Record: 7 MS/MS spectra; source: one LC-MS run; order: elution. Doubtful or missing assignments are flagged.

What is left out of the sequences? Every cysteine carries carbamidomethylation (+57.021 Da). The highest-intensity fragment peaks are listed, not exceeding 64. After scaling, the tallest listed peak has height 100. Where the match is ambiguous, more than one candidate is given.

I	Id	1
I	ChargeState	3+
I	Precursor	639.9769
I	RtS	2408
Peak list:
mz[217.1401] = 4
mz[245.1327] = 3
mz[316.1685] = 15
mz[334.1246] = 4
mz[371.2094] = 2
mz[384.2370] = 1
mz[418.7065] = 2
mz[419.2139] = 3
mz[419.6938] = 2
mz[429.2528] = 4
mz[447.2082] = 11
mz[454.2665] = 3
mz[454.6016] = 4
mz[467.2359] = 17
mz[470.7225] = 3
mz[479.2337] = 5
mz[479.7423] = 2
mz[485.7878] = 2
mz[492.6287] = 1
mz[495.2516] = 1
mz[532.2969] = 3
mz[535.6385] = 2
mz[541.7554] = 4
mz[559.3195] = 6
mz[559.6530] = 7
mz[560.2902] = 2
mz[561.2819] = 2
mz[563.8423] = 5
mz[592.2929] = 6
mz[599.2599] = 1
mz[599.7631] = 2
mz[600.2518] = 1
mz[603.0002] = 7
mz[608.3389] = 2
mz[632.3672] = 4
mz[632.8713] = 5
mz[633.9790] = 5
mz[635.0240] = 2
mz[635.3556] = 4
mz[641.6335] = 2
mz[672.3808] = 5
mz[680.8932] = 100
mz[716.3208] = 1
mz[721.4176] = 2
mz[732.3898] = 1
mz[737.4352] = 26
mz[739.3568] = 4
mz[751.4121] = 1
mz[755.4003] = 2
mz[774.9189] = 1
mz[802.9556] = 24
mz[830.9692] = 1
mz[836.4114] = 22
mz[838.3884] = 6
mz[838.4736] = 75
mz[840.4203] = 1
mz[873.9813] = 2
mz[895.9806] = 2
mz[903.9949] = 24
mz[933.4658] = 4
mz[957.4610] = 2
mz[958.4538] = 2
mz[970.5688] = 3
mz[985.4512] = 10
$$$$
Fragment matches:
- 836.4114: y_8
- 467.2359: y_9^2
- 985.4512: b_7
- 838.3884: b_6
- 592.2929: y_6
- 633.9790: precursor-H2O^3
- 933.4658: y_9
- 541.7554: b_8^2
- 739.3568: y_7
- 561.2819: b_4
- 957.4610: a_7
- 419.6938: b_6^2
- 418.7065: y_8^2
Putative peptide: FYLHYNFPPFSTGEAK (strong, 90%)
Formula: C94H124N20O24
Intensity explained: 18%
Bond coverage: 6 of 15
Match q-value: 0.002

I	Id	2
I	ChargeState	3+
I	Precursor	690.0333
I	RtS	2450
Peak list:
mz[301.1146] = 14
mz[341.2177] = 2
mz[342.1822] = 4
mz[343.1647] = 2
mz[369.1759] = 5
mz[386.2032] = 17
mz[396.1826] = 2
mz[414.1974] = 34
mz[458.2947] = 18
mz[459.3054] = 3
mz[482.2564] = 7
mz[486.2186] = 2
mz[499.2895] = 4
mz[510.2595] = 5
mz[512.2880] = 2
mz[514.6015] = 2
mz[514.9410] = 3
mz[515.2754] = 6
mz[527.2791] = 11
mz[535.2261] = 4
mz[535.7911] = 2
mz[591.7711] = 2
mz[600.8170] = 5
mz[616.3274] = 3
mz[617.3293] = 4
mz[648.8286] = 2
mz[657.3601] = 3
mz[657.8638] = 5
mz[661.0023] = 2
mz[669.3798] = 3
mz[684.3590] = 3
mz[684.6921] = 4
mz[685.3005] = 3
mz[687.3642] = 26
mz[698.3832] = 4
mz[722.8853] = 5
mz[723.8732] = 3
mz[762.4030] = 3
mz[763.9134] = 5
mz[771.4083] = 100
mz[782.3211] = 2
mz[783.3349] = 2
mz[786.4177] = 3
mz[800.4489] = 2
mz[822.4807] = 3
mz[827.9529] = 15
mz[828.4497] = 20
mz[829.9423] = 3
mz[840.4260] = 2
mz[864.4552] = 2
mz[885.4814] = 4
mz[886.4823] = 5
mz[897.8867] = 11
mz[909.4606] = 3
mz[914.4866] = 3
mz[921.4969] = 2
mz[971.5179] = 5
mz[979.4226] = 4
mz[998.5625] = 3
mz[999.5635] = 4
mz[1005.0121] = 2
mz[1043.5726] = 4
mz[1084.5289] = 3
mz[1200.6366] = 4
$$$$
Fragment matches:
- 771.4083: y_14^2
- 414.1974: b_4
- 828.4497: y_15^2 isotope
- 458.2947: y_4
- 386.2032: a_4
- 827.9529: y_15^2
- 301.1146: b_3
- 527.2791: b_5
- 722.8853: y_13^2
- 510.2595: b_5-NH3
- 684.6921: precursor-NH3^3 isotope
- 499.2895: a_5
- 762.4030: y_14-H2O^2
- 822.4807: y_7
- 684.3590: precursor-NH3^3
- 396.1826: b_4-H2O
Putative peptide: ANN[+0.9840]LIPM[+15.9949]LSAGFHNIPLTK (weak, 45%) / AN[+0.9840]NLIPM[+15.9949]LSAGFHNIPLTK (weak, 40%) / AN[+0.9840]NLIPMLSAGFH[+15.9949]NIPLTK (very weak, 5%)
Same sequence; the site is what is uncertain.

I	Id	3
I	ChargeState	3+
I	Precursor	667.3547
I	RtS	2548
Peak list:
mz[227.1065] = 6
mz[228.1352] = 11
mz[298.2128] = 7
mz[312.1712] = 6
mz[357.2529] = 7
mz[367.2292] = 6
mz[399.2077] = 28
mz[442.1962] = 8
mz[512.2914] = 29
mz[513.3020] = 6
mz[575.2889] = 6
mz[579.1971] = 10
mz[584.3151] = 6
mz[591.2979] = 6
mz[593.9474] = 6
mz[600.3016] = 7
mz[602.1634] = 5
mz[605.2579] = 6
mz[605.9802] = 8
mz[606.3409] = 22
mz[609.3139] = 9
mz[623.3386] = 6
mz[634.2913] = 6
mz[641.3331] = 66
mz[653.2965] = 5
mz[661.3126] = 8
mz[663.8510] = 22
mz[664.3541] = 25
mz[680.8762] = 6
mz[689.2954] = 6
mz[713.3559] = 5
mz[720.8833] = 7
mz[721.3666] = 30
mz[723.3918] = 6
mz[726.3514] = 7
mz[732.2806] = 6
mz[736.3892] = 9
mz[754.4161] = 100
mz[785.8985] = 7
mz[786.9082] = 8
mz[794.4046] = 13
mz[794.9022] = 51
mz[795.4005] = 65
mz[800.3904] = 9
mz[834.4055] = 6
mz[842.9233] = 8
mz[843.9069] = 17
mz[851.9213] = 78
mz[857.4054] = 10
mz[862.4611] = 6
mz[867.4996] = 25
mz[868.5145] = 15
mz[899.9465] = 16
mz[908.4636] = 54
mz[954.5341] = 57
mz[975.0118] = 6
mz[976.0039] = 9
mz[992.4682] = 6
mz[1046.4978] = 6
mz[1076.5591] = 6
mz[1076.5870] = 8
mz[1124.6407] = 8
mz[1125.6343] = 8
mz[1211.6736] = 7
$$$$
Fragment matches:
- 754.4161: y_6
- 851.9213: y_15^2
- 641.3331: y_5
- 795.4005: y_14^2 isotope
- 954.5341: y_8
- 908.4636: y_16^2
- 794.9022: y_14^2
- 721.3666: y_13^2
- 512.2914: y_4
- 399.2077: y_3
- 664.3541: y_12^2 isotope
- 867.4996: y_7
- 663.8510: y_12^2
- 606.3409: y_11^2
- 899.9465: y_16-NH3^2
- 228.1352: LN internal
- 605.9802: y_16^3
- 1125.6343: y_10 isotope
- 842.9233: y_15-H2O^2
- 1124.6407: y_10
- 1211.6736: y_11
- 298.2128: b_3
- 785.8985: y_14-H2O^2
- 312.1712: y_5-H2O^2
- 1046.4978: b_10
Putative peptide: AILNFN[+0.9840]DSGLSILEISHR (strong, 90%) / AILN[+0.9840]FNDSGLSILEISHR (very weak, 5%)
Same sequence; the site is what is uncertain.
Formula: C88H142N24O29
Intensity explained: 72%
Bond coverage: 13 of 17
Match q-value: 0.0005

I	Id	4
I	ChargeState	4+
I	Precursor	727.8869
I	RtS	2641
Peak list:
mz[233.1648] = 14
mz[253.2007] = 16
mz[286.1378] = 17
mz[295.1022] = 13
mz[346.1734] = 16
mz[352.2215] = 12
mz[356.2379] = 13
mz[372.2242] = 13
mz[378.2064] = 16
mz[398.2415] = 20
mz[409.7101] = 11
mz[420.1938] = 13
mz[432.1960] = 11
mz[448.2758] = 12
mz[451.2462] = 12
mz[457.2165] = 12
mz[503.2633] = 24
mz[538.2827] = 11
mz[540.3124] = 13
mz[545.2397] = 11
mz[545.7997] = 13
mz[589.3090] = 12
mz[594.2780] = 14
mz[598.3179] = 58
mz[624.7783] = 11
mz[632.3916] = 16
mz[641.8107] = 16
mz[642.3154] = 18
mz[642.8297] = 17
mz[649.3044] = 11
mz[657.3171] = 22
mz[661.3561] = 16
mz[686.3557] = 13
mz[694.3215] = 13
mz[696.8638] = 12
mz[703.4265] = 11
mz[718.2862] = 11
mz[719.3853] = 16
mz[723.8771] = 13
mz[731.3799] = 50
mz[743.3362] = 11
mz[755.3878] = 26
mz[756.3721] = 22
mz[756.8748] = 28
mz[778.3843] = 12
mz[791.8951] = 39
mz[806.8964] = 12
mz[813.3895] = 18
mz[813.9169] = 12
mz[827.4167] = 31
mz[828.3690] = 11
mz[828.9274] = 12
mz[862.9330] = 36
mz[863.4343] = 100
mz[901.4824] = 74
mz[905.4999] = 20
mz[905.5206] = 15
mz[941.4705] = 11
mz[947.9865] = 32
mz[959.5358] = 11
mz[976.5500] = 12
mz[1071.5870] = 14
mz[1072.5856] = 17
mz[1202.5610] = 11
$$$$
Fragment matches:
- 901.4824: y_8
- 731.3799: y_6
- 791.8951: b_14^2
- 862.9330: b_16^2
- 947.9865: b_18^2
- 827.4167: b_15^2
- 756.8748: b_13^2 isotope
- 503.2633: y_4
- 756.3721: b_13^2
- 286.1378: GID internal
- 1072.5856: y_10 isotope
- 1071.5870: y_10
- 372.2242: y_3
- 451.2462: y_8^2
Putative peptide: VN[+0.9840]GKEVYLIHEPMAAAIGIGIDIMQPK (moderate, 80%) / VN[+0.9840]GKEVYLIHEPMAAAIGIGLDIMQPK (very weak, 5%)
The I/L forms fit the peaks equally well.

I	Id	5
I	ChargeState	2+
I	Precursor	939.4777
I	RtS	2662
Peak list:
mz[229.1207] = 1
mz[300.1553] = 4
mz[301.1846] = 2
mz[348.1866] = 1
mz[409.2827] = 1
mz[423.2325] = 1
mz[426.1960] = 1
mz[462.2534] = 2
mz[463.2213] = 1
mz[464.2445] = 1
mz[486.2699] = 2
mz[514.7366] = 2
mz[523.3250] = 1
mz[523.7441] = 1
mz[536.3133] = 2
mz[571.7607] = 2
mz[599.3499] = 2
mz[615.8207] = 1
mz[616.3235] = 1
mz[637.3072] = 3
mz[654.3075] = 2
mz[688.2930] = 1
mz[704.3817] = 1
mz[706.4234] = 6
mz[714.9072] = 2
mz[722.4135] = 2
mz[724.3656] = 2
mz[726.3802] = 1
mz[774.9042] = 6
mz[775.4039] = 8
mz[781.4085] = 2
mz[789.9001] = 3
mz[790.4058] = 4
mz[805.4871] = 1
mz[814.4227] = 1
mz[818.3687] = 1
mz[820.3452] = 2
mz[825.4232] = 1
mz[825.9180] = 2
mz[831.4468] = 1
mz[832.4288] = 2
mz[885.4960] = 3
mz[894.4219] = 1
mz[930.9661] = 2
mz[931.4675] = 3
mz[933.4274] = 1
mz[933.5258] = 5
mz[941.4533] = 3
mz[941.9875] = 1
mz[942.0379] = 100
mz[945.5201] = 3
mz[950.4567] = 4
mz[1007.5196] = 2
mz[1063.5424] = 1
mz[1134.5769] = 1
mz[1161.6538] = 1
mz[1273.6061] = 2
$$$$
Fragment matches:
- 300.1553: b_3
- 790.4058: y_13^2 isotope
- 789.9001: y_13^2
- 931.4675: precursor-NH3^2 isotope
- 945.5201: y_8
- 462.2534: y_4
- 832.4288: y_7
- 930.9661: precursor-NH3^2
- 825.9180: y_14^2 isotope
- 820.3452: b_7
- 814.4227: y_7-H2O
- 229.1207: b_2
- 825.4232: y_14^2
- 463.2213: b_4
- 704.3817: y_6
- 933.4274: b_8
Putative peptide: DIAYNNEILQELLN[+0.9840]SK (weak, 40%)

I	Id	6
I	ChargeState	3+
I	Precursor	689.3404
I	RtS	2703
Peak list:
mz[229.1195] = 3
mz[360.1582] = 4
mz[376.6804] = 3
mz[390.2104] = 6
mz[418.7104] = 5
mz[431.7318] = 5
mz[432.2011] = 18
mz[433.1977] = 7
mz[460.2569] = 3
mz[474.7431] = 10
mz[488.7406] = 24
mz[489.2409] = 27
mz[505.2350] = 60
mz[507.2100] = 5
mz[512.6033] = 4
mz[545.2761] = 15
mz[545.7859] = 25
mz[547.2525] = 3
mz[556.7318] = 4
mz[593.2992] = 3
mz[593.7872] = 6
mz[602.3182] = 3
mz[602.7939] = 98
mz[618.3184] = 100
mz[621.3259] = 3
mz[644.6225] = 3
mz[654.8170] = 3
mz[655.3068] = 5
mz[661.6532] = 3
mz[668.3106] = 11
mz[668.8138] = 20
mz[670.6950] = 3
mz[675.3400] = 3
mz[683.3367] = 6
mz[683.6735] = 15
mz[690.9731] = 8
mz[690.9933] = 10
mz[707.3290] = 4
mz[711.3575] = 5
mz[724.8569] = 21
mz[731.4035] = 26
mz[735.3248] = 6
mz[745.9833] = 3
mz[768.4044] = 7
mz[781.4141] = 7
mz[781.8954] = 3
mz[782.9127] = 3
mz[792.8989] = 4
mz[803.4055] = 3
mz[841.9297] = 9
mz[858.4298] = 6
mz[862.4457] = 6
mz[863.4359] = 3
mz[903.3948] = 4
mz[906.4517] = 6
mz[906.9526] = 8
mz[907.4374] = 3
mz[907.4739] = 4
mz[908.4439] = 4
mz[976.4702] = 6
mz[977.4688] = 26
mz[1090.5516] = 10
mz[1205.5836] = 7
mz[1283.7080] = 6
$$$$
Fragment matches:
- 618.3184: y_5
- 602.7939: b_10^2
- 505.2350: y_4
- 489.2409: y_8^2
- 731.4035: y_6
- 977.4688: y_8
- 545.7859: y_9^2
- 488.7406: b_8^2
- 724.8569: b_12^2
- 432.2011: b_7^2
- 545.2761: b_9^2
- 683.6735: precursor-NH3^3
- 668.3106: b_11^2
- 1090.5516: y_9
- 841.9297: y_14^2
- 906.9526: y_15^2 isotope
- 735.3248: b_6
- 683.3367: precursor-H2O^3
- 976.4702: b_8
- 862.4457: y_7
- 906.4517: y_15^2
- 593.7872: b_10-H2O^2
- 390.2104: y_3
- 431.7318: y_7^2
- 360.1582: LDM internal
- 602.3182: y_10^2
- 229.1195: EV internal
Putative peptide: [+26.0157]-LDEVDHQILDMLIDNTR (moderate, 70%)

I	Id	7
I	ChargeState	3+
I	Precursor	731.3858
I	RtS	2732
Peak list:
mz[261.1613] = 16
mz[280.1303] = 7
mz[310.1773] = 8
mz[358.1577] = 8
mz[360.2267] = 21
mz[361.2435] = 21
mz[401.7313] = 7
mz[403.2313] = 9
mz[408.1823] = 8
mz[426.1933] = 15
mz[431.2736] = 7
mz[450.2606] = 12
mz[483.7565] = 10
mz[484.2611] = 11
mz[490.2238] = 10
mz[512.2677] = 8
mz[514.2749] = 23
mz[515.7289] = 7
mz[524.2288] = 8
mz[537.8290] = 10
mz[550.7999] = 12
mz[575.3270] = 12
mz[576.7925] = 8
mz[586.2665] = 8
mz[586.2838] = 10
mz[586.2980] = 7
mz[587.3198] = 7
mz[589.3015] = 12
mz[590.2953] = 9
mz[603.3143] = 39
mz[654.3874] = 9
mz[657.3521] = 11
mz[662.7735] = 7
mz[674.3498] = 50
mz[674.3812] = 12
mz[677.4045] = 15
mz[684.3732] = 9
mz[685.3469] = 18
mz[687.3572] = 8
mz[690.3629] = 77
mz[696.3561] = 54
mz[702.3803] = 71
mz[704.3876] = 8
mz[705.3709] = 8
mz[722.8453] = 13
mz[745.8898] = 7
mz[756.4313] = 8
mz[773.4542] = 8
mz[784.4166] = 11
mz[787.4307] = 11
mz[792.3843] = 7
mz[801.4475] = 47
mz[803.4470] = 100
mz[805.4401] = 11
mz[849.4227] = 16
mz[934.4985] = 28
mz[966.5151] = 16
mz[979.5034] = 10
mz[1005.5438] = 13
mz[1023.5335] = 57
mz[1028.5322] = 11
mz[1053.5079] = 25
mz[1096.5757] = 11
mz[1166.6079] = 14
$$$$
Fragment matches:
- 803.4470: y_7
- 690.3629: y_6
- 702.3803: b_6
- 1023.5335: y_9
- 696.3561: y_13^2
- 801.4475: b_7
- 603.3143: b_5
- 361.2435: y_3
- 360.2267: b_3
- 685.3469: b_6-NH3
- 261.1613: LF internal
- 966.5151: y_8
- 674.3812: a_6
- 784.4166: b_7-NH3
- 484.2611: y_8^2 isotope
- 1096.5757: precursor^2
- 586.2838: b_5-NH3
- 483.7565: y_8^2
- 684.3732: b_6-H2O
- 687.3572: y_13-H2O^2
- 773.4542: a_7
- 512.2677: y_9^2
- 745.8898: y_14^2
Putative peptide: VLFNEVVPEAAGYIN[+0.9840]DVLTK (strong, 85%)
Formula: C101H158N22O32
Intensity explained: 57%
Bond coverage: 9 of 19
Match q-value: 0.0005

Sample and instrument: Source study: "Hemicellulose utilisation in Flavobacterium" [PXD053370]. The origin of the sample is Flavobacterium sp. F52. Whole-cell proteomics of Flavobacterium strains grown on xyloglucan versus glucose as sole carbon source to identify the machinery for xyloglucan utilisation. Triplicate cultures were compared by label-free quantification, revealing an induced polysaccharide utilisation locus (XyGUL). The sample: material: whole cells; medium: minimal A medium with glucose. Proteolysis: trypsin. Tandem mass spectra were obtained on Orbitrap Fusion.